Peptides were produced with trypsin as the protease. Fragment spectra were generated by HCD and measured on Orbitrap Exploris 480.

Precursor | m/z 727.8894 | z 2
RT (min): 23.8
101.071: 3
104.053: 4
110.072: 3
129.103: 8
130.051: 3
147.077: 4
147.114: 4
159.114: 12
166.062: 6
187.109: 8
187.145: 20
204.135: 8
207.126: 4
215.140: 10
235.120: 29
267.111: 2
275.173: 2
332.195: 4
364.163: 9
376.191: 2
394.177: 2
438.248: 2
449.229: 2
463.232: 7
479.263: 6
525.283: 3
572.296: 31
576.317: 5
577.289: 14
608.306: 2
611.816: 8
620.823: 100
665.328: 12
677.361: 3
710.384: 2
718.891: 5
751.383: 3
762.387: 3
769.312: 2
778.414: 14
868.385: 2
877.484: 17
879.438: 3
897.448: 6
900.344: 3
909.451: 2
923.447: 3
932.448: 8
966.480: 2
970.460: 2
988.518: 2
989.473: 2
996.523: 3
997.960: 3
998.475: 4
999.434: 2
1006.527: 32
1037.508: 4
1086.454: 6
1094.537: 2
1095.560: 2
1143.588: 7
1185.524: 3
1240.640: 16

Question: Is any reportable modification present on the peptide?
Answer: Negative.

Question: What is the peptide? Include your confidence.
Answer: TIPHEVIGEFGAGK
Probability: 99%
Alternative assignments: none

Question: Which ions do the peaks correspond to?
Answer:
110.072  Imm-H
129.103  y1-H2O
147.114  y1
187.109  y2-NH3
187.145  a2
204.135  y2
207.126  internal PH-CO
215.140  b2
235.120  internal PH
267.111  internal HE
275.173  y3
332.195  y4
364.163  internal PHE
463.232  internal PHEV
479.263  y5
572.296  y11²⁺
576.317  internal PHEVI
608.306  y6
611.816  y12-H2O²⁺
620.823  y12²⁺
665.328  y7
677.361  b6
718.891  precursor-H2O²⁺
778.414  y8
877.484  y9
988.518  y10-H2O
1006.527  y10
1143.588  y11
1240.640  y12

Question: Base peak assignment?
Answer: At m/z 620.823 the ion is y12²⁺, which denotes the last 12 residues (PHEVIGEFGAGK), charge 2+.

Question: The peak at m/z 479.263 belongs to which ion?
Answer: Peak m/z 479.263 -> y5: the last 5 residues (FGAGK), charge 1+.

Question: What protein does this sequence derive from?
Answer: Small ribosomal subunit protein uS5 (rpsE, A0A6N7ILV8, Desulfofundulus thermobenzoicus), residues 80 to 93 (other genes whose proteins hold it: 1).